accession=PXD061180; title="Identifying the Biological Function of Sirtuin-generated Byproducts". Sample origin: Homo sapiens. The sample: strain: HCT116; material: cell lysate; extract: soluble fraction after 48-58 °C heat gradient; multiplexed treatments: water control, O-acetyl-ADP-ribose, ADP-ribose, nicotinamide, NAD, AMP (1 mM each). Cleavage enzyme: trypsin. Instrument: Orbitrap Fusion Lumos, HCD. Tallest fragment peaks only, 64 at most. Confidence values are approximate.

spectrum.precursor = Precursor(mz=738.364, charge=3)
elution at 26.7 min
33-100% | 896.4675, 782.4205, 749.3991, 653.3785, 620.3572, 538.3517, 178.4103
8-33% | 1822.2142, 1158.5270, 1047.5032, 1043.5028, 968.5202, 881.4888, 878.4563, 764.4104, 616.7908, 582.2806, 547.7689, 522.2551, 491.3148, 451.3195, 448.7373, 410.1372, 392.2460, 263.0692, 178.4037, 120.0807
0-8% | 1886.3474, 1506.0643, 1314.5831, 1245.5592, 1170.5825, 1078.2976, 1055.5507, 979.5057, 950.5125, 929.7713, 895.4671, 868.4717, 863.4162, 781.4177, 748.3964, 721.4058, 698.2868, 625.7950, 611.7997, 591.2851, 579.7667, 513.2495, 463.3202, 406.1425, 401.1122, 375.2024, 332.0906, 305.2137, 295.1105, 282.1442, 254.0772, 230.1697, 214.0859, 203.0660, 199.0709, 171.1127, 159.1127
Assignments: {"y1": 451.3195, "y2": 538.3517, "y3": 653.3785, "y4": 782.4205, "y5": 881.4888, "y6": 968.5202, "y7": 1055.5507, "y8": 1170.5825, "b1": 392.2460, "b2": 491.3148, "b3": 620.3572, "b4": 749.3991, "b5": 896.4675, "b6": 1043.5028, "b7": 1158.5270, "b8": 1245.5592, "y4-H2O": 764.4104, "y6-H2O": 950.5125, "b5-H2O": 878.4563, "b6-CH4SO": 979.5057, "b9-H2O": 1314.5831, "a2": 463.3202, "a4": 721.4058, "a5": 868.4717, "internal DS": 203.0660, "internal M[Oxidation]D": 263.0692, "internal FM[Oxidation]": 295.1105, "internal FM[Oxidation]D": 410.1372, "imm. F": 120.0807, "tag ion": 305.2137}
Candidate: [TMTpro]-SVEEFM[Oxidation]DSSVEDSK[TMTpro] (prob. 99%)
PTMs: a TMTpro tag on the N-terminus, oxidation on M6 and a TMTpro tag on K14 | Chemical formula: C81[13C]14H151N17[15N]4O36S | Explained intensity: 66% | Bond coverage: 13 of 13